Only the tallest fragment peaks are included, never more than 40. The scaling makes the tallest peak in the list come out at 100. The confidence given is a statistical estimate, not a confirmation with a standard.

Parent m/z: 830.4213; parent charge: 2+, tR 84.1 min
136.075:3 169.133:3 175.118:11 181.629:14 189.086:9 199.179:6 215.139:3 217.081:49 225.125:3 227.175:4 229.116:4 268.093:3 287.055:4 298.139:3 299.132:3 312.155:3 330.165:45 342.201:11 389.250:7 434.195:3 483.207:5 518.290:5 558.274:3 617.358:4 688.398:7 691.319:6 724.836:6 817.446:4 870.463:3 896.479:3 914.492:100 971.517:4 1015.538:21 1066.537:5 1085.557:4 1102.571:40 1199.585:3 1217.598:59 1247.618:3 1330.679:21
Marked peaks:
* 175.12 = y1
* 189.09 = a2
* 199.18 = internal-LL-CO
* 215.14 = internal-TL
* 217.08 = b2
* 227.18 = internal-LL
* 229.12 = internal-LD
* 298.14 = internal-PEA
* 312.16 = b3-H2O
* 330.17 = b3
* 342.20 = internal-LLD
* 389.25 = y3
* 518.29 = y4
* 558.27 = b5
* 617.36 = y5
* 688.40 = y6
* 817.45 = y7
* 896.48 = y8-H2O
* 914.49 = y8
* 1015.54 = y9
* 1102.57 = y10
* 1199.59 = y11-H2O
* 1217.60 = y11
* 1330.68 = y12
Peptide call: SELLDSTPEAVETLR (0.99)
PTMs: none | Precursor mass error: -5.0 ppm | Matched intensity: 85% | Bonds covered: 12 of 14 | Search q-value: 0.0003

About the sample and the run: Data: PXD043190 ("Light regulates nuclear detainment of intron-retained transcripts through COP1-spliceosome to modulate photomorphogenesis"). This sample is of Arabidopsis thaliana origin. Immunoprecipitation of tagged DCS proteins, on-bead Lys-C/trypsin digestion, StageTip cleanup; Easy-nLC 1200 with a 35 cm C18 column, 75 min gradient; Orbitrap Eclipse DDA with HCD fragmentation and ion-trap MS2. Experimental condition: genotype: DCS2 overexpression (YFP tag); treatment: immunoprecipitation bait DCS2 (YFP tag). Proteins were cut into peptides with trypsin. Fragmentation was done with HCD.